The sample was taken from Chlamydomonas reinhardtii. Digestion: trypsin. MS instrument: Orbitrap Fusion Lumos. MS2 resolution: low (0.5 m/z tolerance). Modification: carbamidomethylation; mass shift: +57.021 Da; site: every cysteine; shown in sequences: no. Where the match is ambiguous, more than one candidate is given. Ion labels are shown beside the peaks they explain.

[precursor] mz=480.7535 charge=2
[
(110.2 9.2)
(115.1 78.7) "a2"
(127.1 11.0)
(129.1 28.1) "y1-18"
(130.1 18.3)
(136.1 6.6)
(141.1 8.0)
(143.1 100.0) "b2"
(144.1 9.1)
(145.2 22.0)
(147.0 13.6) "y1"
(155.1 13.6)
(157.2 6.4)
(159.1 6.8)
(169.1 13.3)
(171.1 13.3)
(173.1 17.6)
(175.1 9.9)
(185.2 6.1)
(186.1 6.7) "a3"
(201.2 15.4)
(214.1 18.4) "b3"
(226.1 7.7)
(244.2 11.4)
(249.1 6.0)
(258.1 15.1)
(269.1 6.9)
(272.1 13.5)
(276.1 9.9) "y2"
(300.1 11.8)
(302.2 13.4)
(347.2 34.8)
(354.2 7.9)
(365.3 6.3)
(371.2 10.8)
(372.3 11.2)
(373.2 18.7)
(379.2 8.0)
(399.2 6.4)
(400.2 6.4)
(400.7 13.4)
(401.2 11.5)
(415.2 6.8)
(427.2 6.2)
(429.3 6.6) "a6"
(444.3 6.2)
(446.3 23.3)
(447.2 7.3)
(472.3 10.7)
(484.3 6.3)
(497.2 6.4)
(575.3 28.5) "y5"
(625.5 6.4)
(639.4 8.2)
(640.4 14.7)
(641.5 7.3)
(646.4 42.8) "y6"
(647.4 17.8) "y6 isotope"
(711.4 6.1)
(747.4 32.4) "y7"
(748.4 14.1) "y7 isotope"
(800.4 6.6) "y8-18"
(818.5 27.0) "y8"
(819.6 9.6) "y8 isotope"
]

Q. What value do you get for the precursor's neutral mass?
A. 959.492 Da, the result of (m/z minus 1.00728) times 2.

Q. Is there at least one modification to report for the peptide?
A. No, none.

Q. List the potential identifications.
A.
* AAATAADLEK [99%]

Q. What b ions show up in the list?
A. b2 and b3.

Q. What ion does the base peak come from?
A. m/z 143.1, ion b2, the first 2 residues (AA), charge 1+.

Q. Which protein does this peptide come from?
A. Uncharacterized protein (CHLRE_14g615300v5, A0A2K3CXJ8), residues 93 to 102.